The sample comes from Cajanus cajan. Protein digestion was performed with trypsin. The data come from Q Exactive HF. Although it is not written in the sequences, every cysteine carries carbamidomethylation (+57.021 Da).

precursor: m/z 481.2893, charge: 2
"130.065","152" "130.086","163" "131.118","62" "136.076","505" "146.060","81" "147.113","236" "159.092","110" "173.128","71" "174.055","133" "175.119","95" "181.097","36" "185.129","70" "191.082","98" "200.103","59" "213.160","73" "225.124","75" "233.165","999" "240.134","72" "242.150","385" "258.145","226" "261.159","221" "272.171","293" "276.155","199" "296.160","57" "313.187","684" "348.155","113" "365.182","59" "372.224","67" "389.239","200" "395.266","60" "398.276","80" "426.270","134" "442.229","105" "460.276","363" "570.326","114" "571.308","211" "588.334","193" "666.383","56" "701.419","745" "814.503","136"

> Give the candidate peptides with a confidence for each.
FLLQAIEK
ID confidence: near certain

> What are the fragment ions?
a2 at 233.17; y6 at 701.42; internal LQA at 313.19; internal LQ at 242.15; y4 at 460.28; y1 at 147.11; y2-H2O at 258.15; b2 at 261.16; y5-NH3 at 571.31; y3 at 389.24; y2 at 276.16; y5 at 588.33; y1-NH3 at 130.09; y7 at 814.50; internal LLQA at 426.27; y5-H2O at 570.33; internal QAIE at 442.23; internal AI at 185.13; internal QA at 200.10

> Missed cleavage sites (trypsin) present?
No missed cleavages.

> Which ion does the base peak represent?
mz=233.165; ion=a2; description=the first 2 residues (FL), charge 1+, minus CO

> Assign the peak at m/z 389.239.
mz=389.239; ion=y3; description=the last 3 residues (IEK), charge 1+

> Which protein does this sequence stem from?
Uncharacterized protein ycf37 (KK1_007428, A0A151U644), residues 242 to 249.